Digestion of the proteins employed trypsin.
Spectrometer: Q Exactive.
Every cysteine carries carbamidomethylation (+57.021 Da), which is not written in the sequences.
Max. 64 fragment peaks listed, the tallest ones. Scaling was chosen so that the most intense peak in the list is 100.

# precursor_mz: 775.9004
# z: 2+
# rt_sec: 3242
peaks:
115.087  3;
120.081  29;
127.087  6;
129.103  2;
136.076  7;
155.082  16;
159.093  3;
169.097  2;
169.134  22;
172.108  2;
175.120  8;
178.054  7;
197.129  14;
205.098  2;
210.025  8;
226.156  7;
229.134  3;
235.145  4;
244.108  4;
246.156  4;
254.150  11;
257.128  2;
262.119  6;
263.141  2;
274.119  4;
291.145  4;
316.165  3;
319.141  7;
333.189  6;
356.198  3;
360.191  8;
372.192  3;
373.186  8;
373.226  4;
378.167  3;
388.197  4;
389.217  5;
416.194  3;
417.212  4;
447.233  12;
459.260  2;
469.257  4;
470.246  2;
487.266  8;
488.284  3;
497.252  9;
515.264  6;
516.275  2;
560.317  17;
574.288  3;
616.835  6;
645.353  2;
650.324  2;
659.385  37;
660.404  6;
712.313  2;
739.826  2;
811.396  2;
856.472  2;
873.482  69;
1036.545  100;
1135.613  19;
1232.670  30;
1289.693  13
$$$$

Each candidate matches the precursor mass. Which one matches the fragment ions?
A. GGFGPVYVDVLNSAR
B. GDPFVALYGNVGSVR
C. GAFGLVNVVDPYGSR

Choice A, GGFGPVYVDVLNSAR. Counting the matched b and y ions gives 17 for A, 1 for B and 1 for C.

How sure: 99%
Peak assignments: 120.081 imm F, 127.087 GP-CO internal, 136.076 imm Y, 155.082 GP internal, 169.134 PV-CO internal, 175.120 y1, 197.129 PV internal, 205.098 GF internal, 235.145 VY-CO internal, 244.108 b3-H2O, 246.156 y2, 254.150 GPV internal, 262.119 b3, 263.141 VY internal, 291.145 a4, 316.165 y3-NH3, 319.141 b4, 333.189 y3, 360.191 PVY internal, 378.167 YVD internal, 388.197 a5, 416.194 b5, 417.212 GPVY internal, 447.233 y4, 459.260 PVYV internal, 487.266 a6, 497.252 b6-H2O, 515.264 b6, 560.317 y5, 574.288 PVYVD internal, 616.835 y11 2+, 645.353 y12 2+, 659.385 y6, 873.482 y8, 1036.545 y9, 1135.613 y10, 1232.670 y11, 1289.693 y12